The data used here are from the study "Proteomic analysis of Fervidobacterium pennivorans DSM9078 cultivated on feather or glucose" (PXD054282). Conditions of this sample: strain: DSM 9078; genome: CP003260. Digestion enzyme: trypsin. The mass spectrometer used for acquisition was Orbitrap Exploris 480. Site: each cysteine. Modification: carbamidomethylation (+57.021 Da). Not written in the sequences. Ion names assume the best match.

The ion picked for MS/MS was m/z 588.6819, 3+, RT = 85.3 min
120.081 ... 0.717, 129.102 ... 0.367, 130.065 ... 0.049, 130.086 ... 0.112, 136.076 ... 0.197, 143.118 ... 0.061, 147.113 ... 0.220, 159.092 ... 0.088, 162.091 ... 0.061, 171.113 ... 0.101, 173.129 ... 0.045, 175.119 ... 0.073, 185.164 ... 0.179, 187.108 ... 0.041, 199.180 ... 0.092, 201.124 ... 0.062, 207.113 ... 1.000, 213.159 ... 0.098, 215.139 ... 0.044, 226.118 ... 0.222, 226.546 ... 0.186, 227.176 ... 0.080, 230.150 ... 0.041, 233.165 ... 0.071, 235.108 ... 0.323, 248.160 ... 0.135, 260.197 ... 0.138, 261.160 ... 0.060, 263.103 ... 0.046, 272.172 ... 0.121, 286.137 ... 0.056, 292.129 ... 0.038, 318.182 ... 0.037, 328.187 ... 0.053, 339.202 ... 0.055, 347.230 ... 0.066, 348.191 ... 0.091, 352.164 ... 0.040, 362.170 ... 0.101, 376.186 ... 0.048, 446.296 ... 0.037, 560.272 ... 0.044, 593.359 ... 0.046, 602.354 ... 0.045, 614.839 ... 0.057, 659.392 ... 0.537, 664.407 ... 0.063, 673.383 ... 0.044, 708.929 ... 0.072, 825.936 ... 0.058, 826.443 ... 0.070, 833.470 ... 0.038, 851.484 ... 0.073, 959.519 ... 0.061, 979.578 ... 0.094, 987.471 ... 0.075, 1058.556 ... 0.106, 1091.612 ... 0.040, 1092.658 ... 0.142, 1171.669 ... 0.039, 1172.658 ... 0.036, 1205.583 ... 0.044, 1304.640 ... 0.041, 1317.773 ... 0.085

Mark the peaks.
{"y1": 147.11, "y2": 260.20, "y7": 851.48, "y8": 979.58, "y9": 1092.66, "y11": 1317.77, "y11^2": 659.39, "y12^2": 708.93, "b2": 235.11, "b3": 348.19, "y1-18": 129.10, "y1-17": 130.09, "y7-18": 833.47, "y10-17^2": 602.35, "a2": 207.11, "int(SL-28)": 173.13, "int(LV-28)": 185.16, "int(SL)": 201.12, "int(LV)": 213.16, "int(PQ)": 226.12, "int(FL-28)": 233.17, "int(FL)": 261.16, "int(PQL)": 339.20, "Imm-F": 120.08, "Imm-Y": 136.08}

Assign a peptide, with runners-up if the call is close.
1. SFLVPQLKEYSLVLK: almost certain, 99%
Apparently also in the isolation window: IGFFAHADQIAFVVTK/3 at m/z 588.65, with b2 171.11, y2 248.16, b3 318.18, y3 347.23, y4 446.30, b9 987.47, y10 1091.61